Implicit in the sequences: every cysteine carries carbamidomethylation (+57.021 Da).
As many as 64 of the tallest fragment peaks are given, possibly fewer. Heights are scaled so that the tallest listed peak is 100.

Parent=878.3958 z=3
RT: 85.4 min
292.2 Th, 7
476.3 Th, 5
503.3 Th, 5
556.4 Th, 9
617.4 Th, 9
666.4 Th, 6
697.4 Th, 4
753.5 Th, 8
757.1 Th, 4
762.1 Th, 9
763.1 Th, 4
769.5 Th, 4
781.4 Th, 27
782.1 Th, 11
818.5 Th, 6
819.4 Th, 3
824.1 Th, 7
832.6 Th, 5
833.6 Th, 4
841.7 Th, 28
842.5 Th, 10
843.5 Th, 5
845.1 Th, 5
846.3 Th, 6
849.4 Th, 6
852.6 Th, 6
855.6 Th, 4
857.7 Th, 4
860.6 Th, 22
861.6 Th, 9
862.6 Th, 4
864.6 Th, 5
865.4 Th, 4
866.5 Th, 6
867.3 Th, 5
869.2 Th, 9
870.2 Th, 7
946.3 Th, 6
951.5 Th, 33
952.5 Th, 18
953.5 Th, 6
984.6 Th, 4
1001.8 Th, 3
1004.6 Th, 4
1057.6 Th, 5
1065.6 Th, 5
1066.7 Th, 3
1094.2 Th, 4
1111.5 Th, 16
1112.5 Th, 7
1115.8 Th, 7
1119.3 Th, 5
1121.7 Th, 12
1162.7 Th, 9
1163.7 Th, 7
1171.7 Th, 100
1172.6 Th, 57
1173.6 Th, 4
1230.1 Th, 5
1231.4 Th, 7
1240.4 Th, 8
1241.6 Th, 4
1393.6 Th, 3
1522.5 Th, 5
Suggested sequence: TWKQHTESNMGN(deam)PNLGSETNMQK
Chance of being right: 30%
Not ruled out: TWKQHTESNMGNPN(deam)LGSETNMQK [10%]; TWKQHTESN(deam)MGNPNLGSETNMQK [10%]
These differ only in where the modification sits.
Fragment annotation, assuming the first:
292.2 Th, 7 [?]
476.3 Th, 5 [?]
503.3 Th, 5 [y4-NH3]
556.4 Th, 9 [?]
617.4 Th, 9 [?]
666.4 Th, 6 [?]
697.4 Th, 4 [?]
753.5 Th, 8 [?]
757.1 Th, 4 [b13²⁺]
762.1 Th, 9 [?]
763.1 Th, 4 [?]
769.5 Th, 4 [?]
781.4 Th, 27 [?]
782.1 Th, 11 [?]
818.5 Th, 6 [y15²⁺]
819.4 Th, 3 [?]
824.1 Th, 7 [?]
832.6 Th, 5 [?]
833.6 Th, 4 [?]
841.7 Th, 28 [?]
842.5 Th, 10 [?]
843.5 Th, 5 [?]
845.1 Th, 5 [?]
846.3 Th, 6 [?]
849.4 Th, 6 [?]
852.6 Th, 6 [?]
855.6 Th, 4 [?]
857.7 Th, 4 [?]
860.6 Th, 22 [?]
861.6 Th, 9 [?]
862.6 Th, 4 [?]
864.6 Th, 5 [?]
865.4 Th, 4 [?]
866.5 Th, 6 [?]
867.3 Th, 5 [?]
869.2 Th, 9 [?]
870.2 Th, 7 [?]
946.3 Th, 6 [?]
951.5 Th, 33 [?]
952.5 Th, 18 [?]
953.5 Th, 6 [?]
984.6 Th, 4 [?]
1001.8 Th, 3 [?]
1004.6 Th, 4 [?]
1057.6 Th, 5 [b19²⁺]
1065.6 Th, 5 [?]
1066.7 Th, 3 [?]
1094.2 Th, 4 [?]
1111.5 Th, 16 [?]
1112.5 Th, 7 [?]
1115.8 Th, 7 [?]
1119.3 Th, 5 [?]
1121.7 Th, 12 [y10]
1162.7 Th, 9 [?]
1163.7 Th, 7 [?]
1171.7 Th, 100 [?]
1172.6 Th, 57 [?]
1173.6 Th, 4 [?]
1230.1 Th, 5 [?]
1231.4 Th, 7 [?]
1240.4 Th, 8 [?]
1241.6 Th, 4 [?]
1393.6 Th, 3 [?]
1522.5 Th, 5 [?]

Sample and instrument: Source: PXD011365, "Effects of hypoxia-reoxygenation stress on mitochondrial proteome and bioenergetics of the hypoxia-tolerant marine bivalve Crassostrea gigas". Taxonomy: Magallana gigas. Proteolysis was carried out with trypsin. Peptides were fragmented with CID. MS2 resolution: low (0.5 m/z tolerance).